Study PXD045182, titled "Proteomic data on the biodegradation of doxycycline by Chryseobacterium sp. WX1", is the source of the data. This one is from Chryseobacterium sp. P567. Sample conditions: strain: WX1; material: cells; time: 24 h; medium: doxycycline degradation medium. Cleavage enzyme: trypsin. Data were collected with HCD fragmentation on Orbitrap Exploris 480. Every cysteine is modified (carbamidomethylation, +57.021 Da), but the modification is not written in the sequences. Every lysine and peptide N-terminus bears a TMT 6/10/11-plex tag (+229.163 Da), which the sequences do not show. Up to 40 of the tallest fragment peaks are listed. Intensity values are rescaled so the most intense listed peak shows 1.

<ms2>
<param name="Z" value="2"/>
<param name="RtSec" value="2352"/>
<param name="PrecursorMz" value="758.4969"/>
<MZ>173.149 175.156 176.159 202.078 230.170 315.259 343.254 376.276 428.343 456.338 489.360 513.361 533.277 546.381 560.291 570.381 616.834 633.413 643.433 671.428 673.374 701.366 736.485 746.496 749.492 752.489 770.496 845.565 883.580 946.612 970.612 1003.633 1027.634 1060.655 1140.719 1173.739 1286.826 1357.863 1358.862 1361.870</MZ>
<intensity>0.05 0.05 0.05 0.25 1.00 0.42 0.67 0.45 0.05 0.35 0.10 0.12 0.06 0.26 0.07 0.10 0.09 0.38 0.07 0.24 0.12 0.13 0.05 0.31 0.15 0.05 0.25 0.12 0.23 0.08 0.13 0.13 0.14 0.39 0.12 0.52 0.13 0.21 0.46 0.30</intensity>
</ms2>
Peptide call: ILGGTVLSGIK
Probability: 99%
Calculated mass: 1514.9802 Da | Bonds covered: 10 of 10 | Residues whose order the peaks leave open: none
Fragment ions: intact tag (230.170); a1 (315.259); b1 (343.254); y1 (376.276); a2 (428.343); b2 (456.338); y2 (489.360); b3 (513.361); y3 (546.381); b4 (570.381); y4 (633.413); a5 (643.433); b5 (671.428); y5 (746.496); parent-18^2 (749.492); b6-18 (752.489); b6 (770.496); y6 (845.565); b7 (883.580); y7 (946.612); b8 (970.612); y8 (1003.633); b9 (1027.634); y9 (1060.655); b10 (1140.719); y10 (1173.739)